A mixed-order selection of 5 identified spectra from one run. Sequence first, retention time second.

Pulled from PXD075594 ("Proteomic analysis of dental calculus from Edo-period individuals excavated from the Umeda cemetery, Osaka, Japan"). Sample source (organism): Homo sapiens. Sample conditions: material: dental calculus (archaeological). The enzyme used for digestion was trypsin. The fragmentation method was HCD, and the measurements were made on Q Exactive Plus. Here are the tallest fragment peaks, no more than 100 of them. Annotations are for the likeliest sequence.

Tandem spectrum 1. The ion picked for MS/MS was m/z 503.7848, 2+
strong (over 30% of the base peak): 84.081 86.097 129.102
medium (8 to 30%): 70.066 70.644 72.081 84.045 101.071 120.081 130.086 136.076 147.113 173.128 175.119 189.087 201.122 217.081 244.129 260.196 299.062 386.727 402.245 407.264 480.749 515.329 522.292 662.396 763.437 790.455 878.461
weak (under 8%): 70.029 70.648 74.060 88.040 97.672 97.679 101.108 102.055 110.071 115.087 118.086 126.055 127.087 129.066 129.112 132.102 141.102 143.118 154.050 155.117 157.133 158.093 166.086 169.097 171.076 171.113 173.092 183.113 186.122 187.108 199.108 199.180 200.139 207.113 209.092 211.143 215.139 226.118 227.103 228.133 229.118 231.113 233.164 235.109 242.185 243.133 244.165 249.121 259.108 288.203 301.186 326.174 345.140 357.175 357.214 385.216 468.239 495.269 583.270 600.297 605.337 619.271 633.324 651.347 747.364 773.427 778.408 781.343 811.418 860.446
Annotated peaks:
84.045	immonium Q-NH3
84.081	immonium K-NH3
86.097	immonium L/I
88.040	immonium D
101.071	immonium Q
101.108	a(1)
120.081	immonium F
129.102	y(1)-H2O
130.086	y(1)-NH3
147.113	y(1)
226.118	b(2)-H2O
227.103	b(2)-NH3
242.185	y(2)-H2O
244.129	b(2)
260.196	y(2)
357.175	internal DLQ
357.214	b(3)
407.264	y(3)
468.239	b(4)-NH3
495.269	prec-NH3++
522.292	y(4)
583.270	b(5)-NH3
600.297	b(5)
633.324	y(5)-NH3
747.364	b(6)
763.437	y(6)
860.446	b(7)
878.461	y(7)
Proposed sequence: KDLQN[+0.9840]FLK
How sure: 95%
Retention time: 62.6 min

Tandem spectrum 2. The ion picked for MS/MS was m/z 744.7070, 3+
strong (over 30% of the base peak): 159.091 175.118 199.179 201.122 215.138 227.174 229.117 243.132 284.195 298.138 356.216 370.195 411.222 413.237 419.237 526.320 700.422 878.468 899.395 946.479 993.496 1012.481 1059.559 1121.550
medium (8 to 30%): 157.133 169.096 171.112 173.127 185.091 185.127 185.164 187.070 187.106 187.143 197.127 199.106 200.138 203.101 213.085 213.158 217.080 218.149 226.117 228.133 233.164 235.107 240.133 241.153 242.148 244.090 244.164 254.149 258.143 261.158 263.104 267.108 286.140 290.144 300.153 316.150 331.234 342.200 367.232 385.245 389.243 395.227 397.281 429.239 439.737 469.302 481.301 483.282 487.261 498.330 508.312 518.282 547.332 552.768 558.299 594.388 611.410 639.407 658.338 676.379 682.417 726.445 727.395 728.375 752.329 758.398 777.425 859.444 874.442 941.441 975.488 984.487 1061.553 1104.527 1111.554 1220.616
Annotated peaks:
159.091	immonium W
171.112	b(2)
175.118	y(1)
419.237	y(3)
439.737	y(7)++
547.332	y(4)
552.768	y(9)-NH3++
676.379	y(5)
752.329	b(6)
777.425	y(6)
878.468	y(7)
899.395	b(7)
975.488	y(8)-H2O
984.487	a(8)
993.496	y(8)
1012.481	b(8)
1104.527	y(9)-NH3
1111.554	b(9)
1121.550	y(9)
1220.616	y(10)
Proposed sequence: GIWEHQ[+0.9840]FLVQN[+0.9840]TTEKPFR
How sure: 95%
Retention time: 94.1 min

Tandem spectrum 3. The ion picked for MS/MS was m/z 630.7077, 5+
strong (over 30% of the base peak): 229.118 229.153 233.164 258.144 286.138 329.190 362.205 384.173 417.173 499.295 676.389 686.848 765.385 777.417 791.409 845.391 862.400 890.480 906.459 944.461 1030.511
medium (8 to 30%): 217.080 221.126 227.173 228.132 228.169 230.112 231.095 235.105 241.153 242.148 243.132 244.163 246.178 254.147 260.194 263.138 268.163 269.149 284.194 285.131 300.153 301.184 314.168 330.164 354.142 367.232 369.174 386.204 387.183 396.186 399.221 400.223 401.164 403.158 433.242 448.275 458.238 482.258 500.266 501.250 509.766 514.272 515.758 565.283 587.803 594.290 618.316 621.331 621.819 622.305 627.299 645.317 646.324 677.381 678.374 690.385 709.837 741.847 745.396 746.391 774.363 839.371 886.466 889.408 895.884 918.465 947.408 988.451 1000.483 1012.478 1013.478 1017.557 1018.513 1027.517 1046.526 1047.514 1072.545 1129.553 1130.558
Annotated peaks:
228.169	y(2)-H2O
229.153	y(2)-NH3
246.178	y(2)
330.164	internal Q[+0.9840]VT
448.275	y(4)
458.238	b(11)+++
501.250	b(4)
514.272	y(9)++
515.758	b(8)++
565.283	b(9)++
587.803	y(10)++
627.299	prec-NH3^5
645.317	y(11)++
676.389	y(6)
686.848	b(11)++
709.837	y(12)++
774.363	y(13)++
791.409	y(7)
889.408	y(15)++
890.480	y(8)
988.451	b(16)++
1013.478	b(8)-NH3
1030.511	b(8)
Proposed sequence: GKWERPFEVKDTEEEDFHVDQ[+0.9840]VTTVK
How sure: 95%
Retention time: 81.4 min

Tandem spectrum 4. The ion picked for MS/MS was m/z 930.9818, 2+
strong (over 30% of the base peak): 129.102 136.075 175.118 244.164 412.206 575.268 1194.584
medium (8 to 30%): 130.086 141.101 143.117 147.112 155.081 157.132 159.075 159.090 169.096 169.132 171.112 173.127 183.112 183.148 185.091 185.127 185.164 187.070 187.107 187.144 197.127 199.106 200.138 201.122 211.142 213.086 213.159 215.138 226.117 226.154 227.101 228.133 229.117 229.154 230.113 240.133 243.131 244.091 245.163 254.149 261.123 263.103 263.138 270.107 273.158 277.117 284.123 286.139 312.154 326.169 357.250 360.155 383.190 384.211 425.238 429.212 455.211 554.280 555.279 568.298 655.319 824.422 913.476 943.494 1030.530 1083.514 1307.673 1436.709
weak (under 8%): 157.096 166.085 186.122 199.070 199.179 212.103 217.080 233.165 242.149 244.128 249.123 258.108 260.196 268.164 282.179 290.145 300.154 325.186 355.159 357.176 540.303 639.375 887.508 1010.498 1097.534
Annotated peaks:
136.075	immonium Y
159.090	immonium W
169.132	a(2)
175.118	y(1)
197.127	b(2)
312.154	b(3)
326.169	internal PDL
425.238	b(4)
455.211	internal PDLE
554.280	b(5)
568.298	internal PDLEL
824.422	y(7)
1010.498	y(8)
1097.534	y(9)
1194.584	y(10)
1307.673	y(11)
1436.709	y(12)
Proposed sequence: VPDLELPSWLTTGNYR
How sure: 99%
Retention time: 118.3 min

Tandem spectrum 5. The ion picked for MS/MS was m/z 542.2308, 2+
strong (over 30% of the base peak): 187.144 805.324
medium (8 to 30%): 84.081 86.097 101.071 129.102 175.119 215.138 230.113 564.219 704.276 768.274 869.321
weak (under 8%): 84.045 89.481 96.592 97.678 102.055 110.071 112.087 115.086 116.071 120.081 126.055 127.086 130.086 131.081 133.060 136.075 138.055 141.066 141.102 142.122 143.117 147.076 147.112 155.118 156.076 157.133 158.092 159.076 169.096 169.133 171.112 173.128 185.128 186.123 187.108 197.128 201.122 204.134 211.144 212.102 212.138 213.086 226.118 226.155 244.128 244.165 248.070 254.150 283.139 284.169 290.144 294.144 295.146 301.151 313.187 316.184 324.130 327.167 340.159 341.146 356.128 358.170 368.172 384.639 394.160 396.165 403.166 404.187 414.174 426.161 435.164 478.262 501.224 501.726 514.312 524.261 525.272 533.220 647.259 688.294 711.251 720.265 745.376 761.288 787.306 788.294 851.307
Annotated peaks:
86.097	immonium L/I
112.087	immonium R-NH3
131.081	internal TG-CO
141.066	internal TG-H2O
158.092	y(1)-NH3
159.076	internal TG
175.119	y(1)
187.144	a(2)
197.128	b(2)-H2O
215.138	b(2)
290.144	y(2)
316.184	b(3)
324.130	y(5)-CH4SO++
356.128	y(5)++
384.639	y(6)++
403.166	y(7)-CH4SO++
404.187	y(3)
426.161	y(7)-H2O++
435.164	y(7)++
533.220	prec-H2O++
564.219	y(4)
647.259	y(5)-CH4SO
704.276	y(6)-CH4SO
711.251	y(5)
768.274	y(6)
805.324	y(7)-CH4SO
851.307	y(7)-H2O
869.321	y(7)
Proposed sequence: TITGM[+15.9949]C[+57.0215]NN[+0.9840]R
How sure: 98%
Retention time: 8.6 min